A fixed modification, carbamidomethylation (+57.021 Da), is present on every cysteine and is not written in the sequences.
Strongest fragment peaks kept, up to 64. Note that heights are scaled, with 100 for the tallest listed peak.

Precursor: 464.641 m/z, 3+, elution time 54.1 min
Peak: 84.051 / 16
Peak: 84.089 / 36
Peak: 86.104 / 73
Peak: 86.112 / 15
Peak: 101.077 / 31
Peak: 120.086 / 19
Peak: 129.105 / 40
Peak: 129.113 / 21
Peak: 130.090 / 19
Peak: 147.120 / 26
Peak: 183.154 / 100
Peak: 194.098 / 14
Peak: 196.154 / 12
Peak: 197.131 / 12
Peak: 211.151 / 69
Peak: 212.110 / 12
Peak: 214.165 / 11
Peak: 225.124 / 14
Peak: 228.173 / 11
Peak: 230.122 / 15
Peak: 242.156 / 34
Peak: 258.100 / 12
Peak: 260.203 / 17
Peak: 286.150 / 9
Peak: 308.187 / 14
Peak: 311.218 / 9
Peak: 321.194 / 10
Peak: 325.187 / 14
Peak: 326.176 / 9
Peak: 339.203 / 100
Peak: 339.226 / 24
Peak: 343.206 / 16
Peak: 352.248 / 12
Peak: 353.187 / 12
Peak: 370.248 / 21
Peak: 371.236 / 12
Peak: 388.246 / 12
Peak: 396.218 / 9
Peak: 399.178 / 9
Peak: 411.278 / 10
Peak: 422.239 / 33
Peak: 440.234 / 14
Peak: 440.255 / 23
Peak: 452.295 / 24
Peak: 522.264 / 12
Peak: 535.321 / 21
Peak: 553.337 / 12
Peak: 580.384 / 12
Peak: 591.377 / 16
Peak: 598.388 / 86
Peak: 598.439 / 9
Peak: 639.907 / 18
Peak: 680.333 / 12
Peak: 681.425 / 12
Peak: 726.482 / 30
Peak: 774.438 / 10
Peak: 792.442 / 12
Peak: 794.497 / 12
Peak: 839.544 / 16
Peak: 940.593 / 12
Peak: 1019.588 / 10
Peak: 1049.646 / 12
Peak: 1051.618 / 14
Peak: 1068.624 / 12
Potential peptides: {"IPLQTLKPLQIK": "65%", "IPIQTIKPLQIK": "35%"}
Leucine and isoleucine cannot be told apart here.
Neutral mass: 1390.901 Da
Fragment annotation (best match):
Peak: 84.051 / 16 unknown
Peak: 84.089 / 36 unknown
Peak: 86.104 / 73 unknown
Peak: 86.112 / 15 unknown
Peak: 101.077 / 31 unknown
Peak: 120.086 / 19 unknown
Peak: 129.105 / 40 unknown
Peak: 129.113 / 21 unknown
Peak: 130.090 / 19 y1-NH3
Peak: 147.120 / 26 unknown
Peak: 183.154 / 100 a2
Peak: 194.098 / 14 unknown
Peak: 196.154 / 12 unknown
Peak: 197.131 / 12 unknown
Peak: 211.151 / 69 b2
Peak: 212.110 / 12 unknown
Peak: 214.165 / 11 unknown
Peak: 225.124 / 14 unknown
Peak: 228.173 / 11 unknown
Peak: 230.122 / 15 unknown
Peak: 242.156 / 34 unknown
Peak: 258.100 / 12 unknown
Peak: 260.203 / 17 y2
Peak: 286.150 / 9 unknown
Peak: 308.187 / 14 unknown
Peak: 311.218 / 9 unknown
Peak: 321.194 / 10 unknown
Peak: 325.187 / 14 unknown
Peak: 326.176 / 9 unknown
Peak: 339.203 / 100 int. PLQ
Peak: 339.226 / 24 unknown
Peak: 343.206 / 16 unknown
Peak: 352.248 / 12 unknown
Peak: 353.187 / 12 unknown
Peak: 370.248 / 21 y3-H2O
Peak: 371.236 / 12 y3-NH3
Peak: 388.246 / 12 y3
Peak: 396.218 / 9 unknown
Peak: 399.178 / 9 unknown
Peak: 411.278 / 10 unknown
Peak: 422.239 / 33 unknown
Peak: 440.234 / 14 unknown
Peak: 440.255 / 23 unknown
Peak: 452.295 / 24 b4
Peak: 522.264 / 12 unknown
Peak: 535.321 / 21 b5-H2O
Peak: 553.337 / 12 b5
Peak: 580.384 / 12 unknown
Peak: 591.377 / 16 y10²⁺
Peak: 598.388 / 86 y5
Peak: 598.439 / 9 unknown
Peak: 639.907 / 18 y11²⁺
Peak: 680.333 / 12 unknown
Peak: 681.425 / 12 int. PLQTLK
Peak: 726.482 / 30 y6
Peak: 774.438 / 10 unknown
Peak: 792.442 / 12 unknown
Peak: 794.497 / 12 b7
Peak: 839.544 / 16 y7
Peak: 940.593 / 12 y8
Peak: 1019.588 / 10 unknown
Peak: 1049.646 / 12 unknown
Peak: 1051.618 / 14 y9-NH3
Peak: 1068.624 / 12 unknown

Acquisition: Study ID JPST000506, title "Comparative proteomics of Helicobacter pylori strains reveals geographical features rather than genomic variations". Sample details: organism: Helicobacter pylori. Digestion: trypsin.